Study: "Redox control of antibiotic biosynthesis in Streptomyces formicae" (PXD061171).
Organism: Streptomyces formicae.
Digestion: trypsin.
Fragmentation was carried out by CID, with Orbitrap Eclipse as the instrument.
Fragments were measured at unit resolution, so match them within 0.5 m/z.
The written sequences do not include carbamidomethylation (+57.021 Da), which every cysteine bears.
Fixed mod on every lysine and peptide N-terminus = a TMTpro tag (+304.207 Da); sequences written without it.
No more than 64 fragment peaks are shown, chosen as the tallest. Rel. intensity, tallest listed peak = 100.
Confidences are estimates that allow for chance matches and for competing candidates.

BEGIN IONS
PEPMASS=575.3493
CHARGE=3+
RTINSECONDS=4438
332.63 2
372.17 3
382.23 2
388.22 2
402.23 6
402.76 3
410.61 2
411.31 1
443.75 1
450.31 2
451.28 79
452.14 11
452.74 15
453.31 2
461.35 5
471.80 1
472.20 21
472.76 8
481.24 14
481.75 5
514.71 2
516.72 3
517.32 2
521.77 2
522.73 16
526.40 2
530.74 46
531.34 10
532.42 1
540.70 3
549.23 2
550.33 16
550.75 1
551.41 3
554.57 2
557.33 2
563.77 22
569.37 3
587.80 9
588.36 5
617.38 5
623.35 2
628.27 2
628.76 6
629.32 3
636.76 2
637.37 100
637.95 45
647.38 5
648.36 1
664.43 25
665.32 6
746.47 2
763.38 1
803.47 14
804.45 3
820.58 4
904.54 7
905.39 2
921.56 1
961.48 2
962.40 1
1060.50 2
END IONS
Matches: {"VAAAWTGVNVK": 0.99}
PTMs: only the fixed ones; Chemical formula: C67[13C]14H132N16[15N]4O20; Theoretical neutral mass: 1723.0278 Da; Intensity explained: 66%; Bonds covered: 7 of 10; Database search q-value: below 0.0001; Source protein: Neutral metalloproteinase (KY5_0630c, A0A291Q2C1); Position in protein: 533-543; Observed mass: 1723.026 Da; Residues whose order the peaks leave open: V1-A4
Peak identities:
451.28 → y1
452.14 → y1 M+1
461.35 → y6^2
472.20 → b7-H2O^2
481.24 → b7^2
530.74 → b8^2
550.33 → y2
554.57 → y7^2
587.80 → b9^2
617.38 → b4
637.37 → b10^2
647.38 → y3-NH3
648.36 → y3-NH3 M+1
664.43 → y3
665.32 → y3 M+1
803.47 → b5
804.45 → b5 M+1
820.58 → y5
904.54 → b6
905.39 → b6 M+1
921.56 → y6
961.48 → b7
962.40 → b7 M+1
1060.50 → b8